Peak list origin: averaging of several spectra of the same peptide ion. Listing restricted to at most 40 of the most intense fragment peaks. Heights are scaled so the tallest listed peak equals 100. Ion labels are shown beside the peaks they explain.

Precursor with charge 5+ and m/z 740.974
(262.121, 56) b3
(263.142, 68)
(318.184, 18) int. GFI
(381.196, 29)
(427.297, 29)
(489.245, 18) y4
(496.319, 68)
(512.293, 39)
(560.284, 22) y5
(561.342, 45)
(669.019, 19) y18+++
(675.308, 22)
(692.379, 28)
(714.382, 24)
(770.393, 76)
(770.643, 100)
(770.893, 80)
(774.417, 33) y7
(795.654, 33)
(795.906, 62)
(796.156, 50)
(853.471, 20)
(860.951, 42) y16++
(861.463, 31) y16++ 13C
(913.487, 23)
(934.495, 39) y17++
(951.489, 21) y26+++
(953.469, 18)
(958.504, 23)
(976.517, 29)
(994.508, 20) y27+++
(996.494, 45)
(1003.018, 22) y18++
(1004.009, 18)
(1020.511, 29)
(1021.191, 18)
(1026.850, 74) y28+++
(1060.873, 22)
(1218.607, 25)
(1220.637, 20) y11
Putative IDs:
1) GFGFITPEDGSKDVFVHFSAIQTNGFKTLAEGQR (confidence 0.90)
Calculated mass: 3699.8322 Da | Share of listed intensity explained: 30% | Protein: Cold shock-like protein CspE (cspE, P0A972) | Location: 16-49 | Species: Escherichia coli | Stretches of unproven order: G1-G3, F4-T6, D9-V16, S19-T23, N24-K27, T28-L29, E31-R34

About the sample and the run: Organism: Escherichia coli. MS2 fragmentation method: HCD.